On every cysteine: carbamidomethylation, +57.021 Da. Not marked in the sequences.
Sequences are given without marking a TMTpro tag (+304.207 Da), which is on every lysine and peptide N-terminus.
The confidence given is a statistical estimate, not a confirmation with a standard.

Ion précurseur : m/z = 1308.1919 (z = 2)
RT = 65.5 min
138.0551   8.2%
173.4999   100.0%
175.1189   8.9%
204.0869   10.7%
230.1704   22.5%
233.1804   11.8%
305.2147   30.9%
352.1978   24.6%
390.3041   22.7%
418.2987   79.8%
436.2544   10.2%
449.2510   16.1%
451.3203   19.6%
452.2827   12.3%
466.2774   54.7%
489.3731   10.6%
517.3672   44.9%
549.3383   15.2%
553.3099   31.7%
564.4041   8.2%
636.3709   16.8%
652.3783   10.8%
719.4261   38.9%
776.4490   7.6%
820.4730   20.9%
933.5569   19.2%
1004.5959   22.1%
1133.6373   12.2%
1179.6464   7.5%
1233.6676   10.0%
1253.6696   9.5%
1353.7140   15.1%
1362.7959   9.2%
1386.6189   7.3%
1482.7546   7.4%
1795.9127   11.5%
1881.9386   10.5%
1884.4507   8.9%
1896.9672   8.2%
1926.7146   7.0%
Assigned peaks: [(175.12, "y1+"), (466.28, "y4+"), (553.31, "y5+"), (652.38, "y6+"), (1179.65, "y11+"), (1353.71, "y13+"), (1482.75, "y14+"), (1795.91, "y17+"), (1896.97, "y18+"), (418.30, "b1+"), (517.37, "b2+"), (719.43, "b4+"), (820.47, "b5+"), (933.56, "b6+"), (1004.60, "b7+"), (1133.64, "b8+"), (352.20, "y3-NH3+"), (449.25, "y4-NH3+"), (390.30, "a1+"), (489.37, "a2+"), (305.21, "intact tag")]
Top candidate: LVSDTLAEESSQQGTLVSPPPR
Estimated probability: 0.99
PTMs: only the fixed ones; Formula: C106[13C]7H188N28[15N]2O40; Share of listed intensity explained: 62%; Backbone bonds with an ion: 13 of 21; Observed mass: 2614.369 Da; Residues the ladder does not order: S3-D4, Q12-L16

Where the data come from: The sample under study is from Rattus norvegicus. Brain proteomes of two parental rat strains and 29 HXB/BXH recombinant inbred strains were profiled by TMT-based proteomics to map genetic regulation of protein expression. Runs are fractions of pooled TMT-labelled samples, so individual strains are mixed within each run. The sample was digested using trypsin. The mass spectrometer used was Orbitrap Fusion, with HCD as the fragmentation method.